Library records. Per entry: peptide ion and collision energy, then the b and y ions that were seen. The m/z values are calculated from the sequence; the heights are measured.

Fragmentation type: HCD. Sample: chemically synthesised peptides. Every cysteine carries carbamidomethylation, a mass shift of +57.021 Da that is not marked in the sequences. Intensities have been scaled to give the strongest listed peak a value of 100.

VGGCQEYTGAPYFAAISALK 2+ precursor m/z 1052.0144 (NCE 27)
147.113 [11%](y1) 331.234 [6%](y3) 374.149 [8%](b4) 418.266 [32%](y4) 502.208 [8%](b5)
531.350 [8%](y5) 602.387 [12%](y6) 631.250 [20%](b6) 673.424 [10%](y7) 794.314 [16%](b7)
820.493 [7%](y8) 895.361 [7%](b8) 1023.420 [25%](b10) 1080.609 [100%](y10) 1151.646 [13%](y11)
1208.667 [49%](y12) 1309.715 [55%](y13) 1472.778 [41%](y14) 1601.821 [17%](y15)

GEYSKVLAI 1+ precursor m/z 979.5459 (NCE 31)
187.071 [7%](b2) 203.139 [2%](y2) 350.135 [26%](b3) 437.167 [42%](b4) 543.386 [6%](y5)
565.262 [24%](b5) 630.419 [4%](y6) 664.330 [100%](b6) 777.414 [45%](b7) 848.451 [31%](b8)

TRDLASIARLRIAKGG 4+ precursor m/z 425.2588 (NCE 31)
131.081 [3%](y3++) 133.061 [32%](y2) 187.095 [2%](b3++) 258.156 [8%](b2) 261.156 [10%](y3)
279.156 [4%](b5++) 301.193 [7%](y6++) 322.672 [5%](b6++) 332.193 [4%](y4) 352.233 [2%](y10+++)
357.735 [4%](y7++) 373.183 [60%](b3) 381.244 [13%](y11+++) 404.923 [15%](y12+++) 418.586 [21%](b11+++)
435.785 [3%](y8++) 442.617 [25%](y13+++) 445.277 [4%](y5) 471.304 [26%](y9++) 479.960 [18%](b13+++)
480.960 [28%](y14+++) 486.267 [68%](b4) 492.783 [4%](b9++) 522.658 [100%](b14+++) 527.846 [23%](y10++)
532.993 [7%](y15+++) 541.665 [24%](b15+++) 557.304 [26%](b5) 571.362 [97%](y11++) 606.880 [52%](y12++)
644.336 [21%](b6) 663.422 [4%](y13++)

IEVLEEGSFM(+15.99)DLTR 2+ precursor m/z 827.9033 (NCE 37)
175.119 [11%](y1) 243.134 [100%](b2) 276.167 [4%](y2) 342.202 [26%](b3) 389.251 [22%](y3)
455.286 [1%](b4) 504.278 [6%](y4) 651.313 [2%](y5) 798.381 [3%](y6) 885.413 [3%](y7)
942.435 [10%](y8) 1071.478 [8%](y9) 1200.520 [7%](y10) 1313.604 [5%](y11) 1412.673 [1%](y12)

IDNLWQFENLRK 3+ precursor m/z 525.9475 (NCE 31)
147.113 [4%](y1) 229.118 [29%](b2) 265.674 [1%](y4++) 303.214 [6%](y2) 330.195 [2%](y5++)
343.161 [47%](b3) 403.730 [6%](y6++) 416.298 [5%](y3) 456.245 [5%](b4) 467.759 [10%](y7++)
530.341 [17%](y4) 560.799 [57%](y8++) 617.341 [25%](y9++) 659.383 [24%](y5) 674.362 [46%](y10++)
715.365 [4%](b11++) 731.875 [100%](y11++) 806.452 [67%](y6) 934.510 [56%](y7) 1120.590 [30%](y8)
1233.674 [2%](y9)

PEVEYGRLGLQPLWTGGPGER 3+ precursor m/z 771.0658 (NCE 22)
175.119 [19%](y1) 227.103 [50%](b2) 304.162 [8%](y2) 326.171 [23%](b3) 455.214 [20%](b4)
535.275 [55%](y10++) 572.279 [27%](y6) 621.828 [100%](b11++) 670.354 [25%](b12++) 673.326 [30%](y7)
726.896 [42%](b13++) 819.936 [32%](b14++) 847.460 [18%](y16++) 859.406 [32%](y8) 870.459 [30%](b15++)
927.481 [18%](b17++) 972.490 [28%](y9) 993.513 [31%](y18++) 1043.047 [47%](y19++) 1069.542 [52%](y10)
1107.569 [22%](y20++) 1242.648 [24%](b11)

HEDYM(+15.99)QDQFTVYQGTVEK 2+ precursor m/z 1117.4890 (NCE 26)
147.113 [21%](y1) 267.109 [71%](b2) 276.155 [35%](y2) 375.224 [27%](y3) 382.136 [38%](b3)
476.271 [19%](y4) 533.293 [73%](y5) 545.199 [24%](b4) 661.352 [38%](y6) 692.234 [22%](b5)
787.317 [6%](b12++) 820.293 [19%](b6) 824.415 [100%](y7) 879.857 [10%](b14++) 923.483 [35%](y8)
930.381 [6%](b15++) 935.320 [64%](b7) 1024.531 [43%](y9) 1048.959 [7%](y17++) 1063.379 [20%](b8)
1171.599 [32%](y10) 1210.447 [35%](b9) 1299.658 [37%](y11) 1311.495 [18%](b10) 1410.563 [56%](b11)
1414.685 [21%](y12) 1542.743 [14%](y13) 1573.626 [30%](b12) 1689.779 [13%](y14) 1701.685 [20%](b13)
1852.842 [12%](y15) 1859.754 [6%](b15) 1967.869 [25%](y16)

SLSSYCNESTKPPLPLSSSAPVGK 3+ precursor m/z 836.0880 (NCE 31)
147.113 [18%](y1) 201.123 [39%](b2) 204.134 [34%](y2) 400.255 [88%](y4) 471.293 [10%](y5)
471.766 [44%](y10++) 558.325 [6%](y6) 625.361 [100%](y13++) 645.357 [11%](y7) 689.409 [7%](y14++)
732.389 [41%](y8) 783.448 [26%](y16++) 845.473 [16%](y9) 847.970 [9%](y17++) 904.991 [21%](y18++)
942.525 [95%](y10) 985.007 [30%](y19++) 1055.609 [10%](y11) 1066.538 [8%](y20++) 1152.662 [21%](y12)
1153.570 [31%](y22++) 1249.715 [89%](y13) 1564.731 [9%](b14)

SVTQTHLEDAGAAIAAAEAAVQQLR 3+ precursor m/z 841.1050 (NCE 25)
175.119 [31%](y1) 288.203 [24%](y2) 416.262 [39%](y3) 457.756 [1%](y8++) 493.275 [3%](y9++)
506.241 [1%](b9++) 528.793 [4%](y10++) 541.759 [1%](b10++) 544.320 [68%](y4) 564.312 [5%](y11++)
570.270 [7%](b11++) 605.789 [39%](b12++) 620.854 [3%](y12++) 641.307 [100%](b13++) 643.389 [66%](y5)
654.321 [3%](b6) 697.849 [60%](b14++) 714.426 [75%](y6) 733.368 [85%](b15++) 767.405 [2%](b7)
768.886 [59%](b16++) 785.463 [61%](y7) 804.405 [33%](b17++) 868.926 [32%](b18++) 896.447 [8%](b8)
904.445 [29%](b19++) 914.505 [52%](y8) 939.963 [18%](b20++) 985.543 [45%](y9) 989.497 [8%](b21++)
1011.474 [2%](b9) 1053.527 [2%](b22++) 1053.551 [2%](y21++) 1056.580 [35%](y10) 1082.511 [4%](b10)
1117.556 [5%](b23++) 1117.580 [5%](y22++) 1127.617 [27%](y11) 1139.533 [3%](b11) 1174.098 [5%](b24++)
1210.570 [7%](b12) 1240.701 [4%](y12) 1281.607 [25%](b13) 1394.691 [12%](b14) 1465.728 [6%](b15)
1536.765 [3%](b16)